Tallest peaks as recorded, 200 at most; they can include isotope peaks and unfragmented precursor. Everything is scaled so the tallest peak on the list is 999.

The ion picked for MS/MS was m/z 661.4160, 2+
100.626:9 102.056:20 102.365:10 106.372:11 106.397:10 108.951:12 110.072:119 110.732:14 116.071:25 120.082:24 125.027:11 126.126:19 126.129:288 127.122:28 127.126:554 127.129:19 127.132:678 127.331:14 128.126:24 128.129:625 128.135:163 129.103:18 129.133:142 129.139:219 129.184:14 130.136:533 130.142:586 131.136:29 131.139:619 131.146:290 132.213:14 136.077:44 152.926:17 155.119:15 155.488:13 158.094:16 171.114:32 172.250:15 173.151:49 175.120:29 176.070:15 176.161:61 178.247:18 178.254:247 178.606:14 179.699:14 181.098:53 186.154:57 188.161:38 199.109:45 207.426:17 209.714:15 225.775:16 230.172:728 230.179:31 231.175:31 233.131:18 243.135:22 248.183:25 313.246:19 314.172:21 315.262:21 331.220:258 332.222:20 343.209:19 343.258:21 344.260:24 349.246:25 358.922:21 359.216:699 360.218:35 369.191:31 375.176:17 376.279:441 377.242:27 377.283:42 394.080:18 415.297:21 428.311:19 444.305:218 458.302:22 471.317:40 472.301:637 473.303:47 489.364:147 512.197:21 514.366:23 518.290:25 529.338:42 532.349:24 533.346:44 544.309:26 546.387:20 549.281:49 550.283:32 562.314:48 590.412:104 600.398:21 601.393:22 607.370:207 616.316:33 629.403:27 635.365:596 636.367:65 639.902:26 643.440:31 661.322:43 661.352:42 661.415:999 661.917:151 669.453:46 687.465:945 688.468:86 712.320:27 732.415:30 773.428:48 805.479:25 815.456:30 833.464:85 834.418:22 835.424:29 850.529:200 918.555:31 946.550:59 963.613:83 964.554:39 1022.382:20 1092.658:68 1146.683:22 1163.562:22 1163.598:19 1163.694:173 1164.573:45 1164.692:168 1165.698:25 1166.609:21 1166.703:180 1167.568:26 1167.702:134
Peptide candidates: {"(tmt)-ELYPTIK(tmt)": "very high"}
Modified residues: a TMT 6/10/11-plex tag on the N-terminus and a TMT 6/10/11-plex tag on K7
Elemental formula: C57[13C]8H106N10[15N]2O16
Calculated monoisotopic mass: 1320.8059 Da
Bond coverage: 6 of 6
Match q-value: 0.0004
Source protein: Dihydropteroate synthase DHPS (Dhaf_3883, B8FSB1)
Protein positions: 185-191
Order not shown by the fragments: none
Peak identities:
376.279 → y1
489.364 → y2
590.412 → y3
687.465 → y4
850.529 → y5
963.613 → y6
359.216 → b1
472.301 → b2
635.365 → b3
732.415 → b4
833.464 → b5
946.550 → b6
669.453 → y4-18
815.456 → b5-18
331.220 → a1
444.305 → a2
607.370 → a3
918.555 → a6
661.415 → prec^2+
171.114 → internal PT-28
181.098 → internal PT-18
199.109 → internal PT
102.056 → E immonium
136.077 → Y immonium
230.172 → tag ion
126.126 → tag reporter
126.129 → tag reporter
127.122 → tag reporter
127.126 → tag reporter
127.129 → tag reporter
127.132 → tag reporter
128.126 → tag reporter
128.129 → tag reporter
128.135 → tag reporter
129.133 → tag reporter
129.139 → tag reporter
130.136 → tag reporter
130.142 → tag reporter
131.136 → tag reporter
131.139 → tag reporter
131.146 → tag reporter
231.175 → tag ion isotope
332.222 → a1 isotope
360.218 → b1 isotope
377.283 → y1 isotope
473.303 → b2 isotope
636.367 → b3 isotope
661.917 → prec^2+ isotope
688.468 → y4 isotope

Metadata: Derived from Desulfitobacterium hafniense DCB-2. Conditions of this sample: strain: DCB-2; material: cells; extract: OFF-Gel peptide fraction; fraction: 04. The digestion used trypsin. For these measurements the instrument was Orbitrap Fusion Lumos and fragmentation was done by HCD.